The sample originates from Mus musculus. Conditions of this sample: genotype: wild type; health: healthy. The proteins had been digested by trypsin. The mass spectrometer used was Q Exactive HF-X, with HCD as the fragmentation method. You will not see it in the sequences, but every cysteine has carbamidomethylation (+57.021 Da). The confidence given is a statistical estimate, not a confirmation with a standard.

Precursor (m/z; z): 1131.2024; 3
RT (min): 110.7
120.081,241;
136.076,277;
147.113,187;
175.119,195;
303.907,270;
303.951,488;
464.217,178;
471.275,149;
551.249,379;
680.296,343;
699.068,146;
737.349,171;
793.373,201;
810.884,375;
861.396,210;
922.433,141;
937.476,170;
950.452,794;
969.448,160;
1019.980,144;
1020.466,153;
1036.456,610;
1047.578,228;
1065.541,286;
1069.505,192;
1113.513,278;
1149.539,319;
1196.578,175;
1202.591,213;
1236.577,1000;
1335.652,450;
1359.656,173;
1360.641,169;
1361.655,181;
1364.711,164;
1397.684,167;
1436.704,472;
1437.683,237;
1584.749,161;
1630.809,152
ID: INSRPPNSAQMYNFTSFTVSLNELESGMEK
How sure: near certain, 99%
Mods: none
Molecular formula: C146H227N39O50S2
Matched intensity: 68%
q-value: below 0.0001
Residues whose order the peaks leave open: I1-R4, P5-A9, S16-F17, G27-E29
Fragment assignments: {"immonium F": 120.081, "immonium Y": 136.076, "y1": 147.113, "y4": 464.217, "b4": 471.275, "y5": 551.249, "y6": 680.296, "b13++": 737.349, "y7": 793.373, "b14++": 810.884, "b15++": 861.396, "y8": 922.433, "b9": 937.476, "b17-H2O++": 969.448, "b18-H2O++": 1019.980, "b18-NH3++": 1020.466, "y9": 1036.456, "b10": 1065.541, "b19-H2O++": 1069.505, "b20-NH3++": 1113.513, "y10": 1149.539, "b11": 1196.578, "y11": 1236.577, "y12": 1335.652, "b12": 1359.656, "y13": 1436.704}